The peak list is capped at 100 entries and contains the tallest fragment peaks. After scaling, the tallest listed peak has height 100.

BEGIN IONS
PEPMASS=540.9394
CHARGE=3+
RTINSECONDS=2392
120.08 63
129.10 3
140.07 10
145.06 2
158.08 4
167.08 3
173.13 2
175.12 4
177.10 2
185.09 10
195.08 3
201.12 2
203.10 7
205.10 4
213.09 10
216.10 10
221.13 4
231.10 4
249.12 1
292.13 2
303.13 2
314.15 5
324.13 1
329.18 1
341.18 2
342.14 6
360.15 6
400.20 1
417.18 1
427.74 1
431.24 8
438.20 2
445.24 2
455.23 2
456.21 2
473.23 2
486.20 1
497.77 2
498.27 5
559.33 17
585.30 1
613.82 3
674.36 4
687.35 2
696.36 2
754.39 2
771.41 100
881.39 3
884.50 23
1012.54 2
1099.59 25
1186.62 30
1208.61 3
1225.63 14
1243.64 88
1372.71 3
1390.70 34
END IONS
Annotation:
175.12	y1 +R
431.24	y4 +GAQ
559.33	y5 +K
674.36	y6 +D
771.41	y7 +P
884.50	y8 +L
1012.54	y9 +Q
1099.59	y10 +S
1186.62	y11 +S
1243.64	y12 +G
1390.70	y13 +F
231.10	b2 +ET
754.39	y7-NH3
497.77	y9-H2O(2+)
498.27	y9-NH3(2+)
585.30	y11-NH3(2+)
1225.63	y12-H2O
1372.71	y13-H2O
687.35	y13-NH3(2+)
213.09	b2-H2O
360.15	b3-H2O
417.18	b4-H2O
203.10	a2
145.06	int GS
177.10	int FG-CO
205.10	int FG
216.10	int SQ
221.13	int TF-CO
249.12	int TF
292.13	int FGS
303.13	int SSQ
329.18	int SQL
341.18	int PDK
120.08	Imm-F
Best candidate: ETFGSSQLPDKGAQR
Reliability: 99%
Modifications: none
Elemental formula: C68H109N21O25
Error: +3.7 ppm
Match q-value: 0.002
Observed mass: 1619.796 Da
Order not shown by the fragments: E1-T2, G12-Q14

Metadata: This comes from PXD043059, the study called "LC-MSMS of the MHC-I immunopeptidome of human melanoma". The sample is from Homo sapiens. The sample: extract: MHC class I immunoprecipitated peptides. The samples were not digested with a protease. Recorded on orbitrap.